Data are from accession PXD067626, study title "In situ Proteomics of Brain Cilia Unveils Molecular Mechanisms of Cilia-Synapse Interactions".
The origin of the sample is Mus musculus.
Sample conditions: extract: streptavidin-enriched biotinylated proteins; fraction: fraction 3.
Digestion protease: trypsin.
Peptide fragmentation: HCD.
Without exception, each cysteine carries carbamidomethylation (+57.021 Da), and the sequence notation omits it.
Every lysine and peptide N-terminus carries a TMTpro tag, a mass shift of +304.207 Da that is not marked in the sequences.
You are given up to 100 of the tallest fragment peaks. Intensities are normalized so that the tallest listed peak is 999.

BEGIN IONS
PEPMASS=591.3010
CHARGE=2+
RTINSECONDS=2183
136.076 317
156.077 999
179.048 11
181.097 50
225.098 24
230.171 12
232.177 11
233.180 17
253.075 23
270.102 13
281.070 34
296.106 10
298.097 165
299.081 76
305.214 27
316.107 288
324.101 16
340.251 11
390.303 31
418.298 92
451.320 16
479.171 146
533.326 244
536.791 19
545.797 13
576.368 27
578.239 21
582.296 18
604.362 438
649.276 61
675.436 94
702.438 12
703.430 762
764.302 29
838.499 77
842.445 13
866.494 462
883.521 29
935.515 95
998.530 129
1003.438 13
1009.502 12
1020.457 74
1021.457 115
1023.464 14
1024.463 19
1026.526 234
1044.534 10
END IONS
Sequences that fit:
  IDAVYCH 99%
Formula: C46[13C]7H81N11[15N]2O15S
Theoretical neutral mass: 1180.5871 Da
Precursor error: +0.3 ppm
Bond coverage: 6 of 6
Taxon: Mus musculus
Stretches of unproven order: none
Ions assigned:
156.077  y1
316.107  y2
479.171  y3
578.239  y4
649.276  y5
764.302  y6
418.298  b1
533.326  b2
604.362  b3
703.430  b4
866.494  b5
1026.526  b6
298.097  y2-H2O
390.303  a1
576.368  a3
675.436  a4
838.499  a5
998.530  a6
582.296  p-H2O++
296.106  internal YC-CO
324.101  internal YC
136.076  imm Y
305.214  intact tag